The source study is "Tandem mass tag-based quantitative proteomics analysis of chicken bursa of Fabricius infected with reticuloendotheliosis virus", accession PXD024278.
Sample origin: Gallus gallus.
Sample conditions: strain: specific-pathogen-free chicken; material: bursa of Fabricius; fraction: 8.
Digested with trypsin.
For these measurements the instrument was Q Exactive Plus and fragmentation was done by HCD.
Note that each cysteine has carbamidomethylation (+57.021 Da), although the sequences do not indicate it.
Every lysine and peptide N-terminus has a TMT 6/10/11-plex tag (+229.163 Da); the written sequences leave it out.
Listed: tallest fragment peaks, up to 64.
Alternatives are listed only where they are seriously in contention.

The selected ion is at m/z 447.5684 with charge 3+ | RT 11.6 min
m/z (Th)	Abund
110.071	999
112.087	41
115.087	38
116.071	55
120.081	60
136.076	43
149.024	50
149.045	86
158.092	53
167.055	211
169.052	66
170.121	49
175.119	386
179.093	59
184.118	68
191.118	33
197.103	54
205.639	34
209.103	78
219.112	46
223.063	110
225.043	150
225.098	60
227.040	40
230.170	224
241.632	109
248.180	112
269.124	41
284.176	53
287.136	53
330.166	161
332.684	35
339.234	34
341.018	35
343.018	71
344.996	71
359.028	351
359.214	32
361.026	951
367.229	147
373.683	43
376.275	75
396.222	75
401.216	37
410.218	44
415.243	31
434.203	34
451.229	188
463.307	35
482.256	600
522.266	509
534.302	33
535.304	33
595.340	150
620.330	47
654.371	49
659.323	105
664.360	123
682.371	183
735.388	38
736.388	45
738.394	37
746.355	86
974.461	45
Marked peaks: y_1 at 175.119, y_3 at 451.229, y_4 at 522.266, y_5 at 659.323, y_5++ at 330.166, y_6 at 746.355, y_6++ at 373.683, y_8 at 974.461, b_1 at 367.229, b_1++ at 184.118, b_2 at 482.256, b_2++ at 241.632, b_3 at 595.340, b_4 at 682.371, b_5++ at 410.218, y_1-NH3 at 158.092, y_2-NH3 at 287.136, y_3-NH3 at 434.203, b_4-H2O at 664.360, b_4-H2O++ at 332.684, b_5-H2O++ at 401.216, a_1 at 339.234, int(AF-CO) at 191.118, int(SH-CO) at 197.103, int(HA) at 209.103, int(AF) at 219.112, int(SH) at 225.098, Imm-H at 110.071, Imm-R-NH3 at 112.087, Imm-F at 120.081, whole tag at 230.170
Assignment: HDLSHAFER
Estimated confidence: confident, 99%
Could also be: n/a
Mods: only the fixed ones; Molecular formula: C56[13C]4H90N17[15N]O17; Monoisotopic mass: 1339.6836 Da; Intensity explained: 60%; Backbone bonds with an ion: 7 of 8; Protein match: E3 ubiquitin-protein ligase MIB2 (MIB2, Q5ZIJ9); Location: 124-132; Observed mass: 1339.683 Da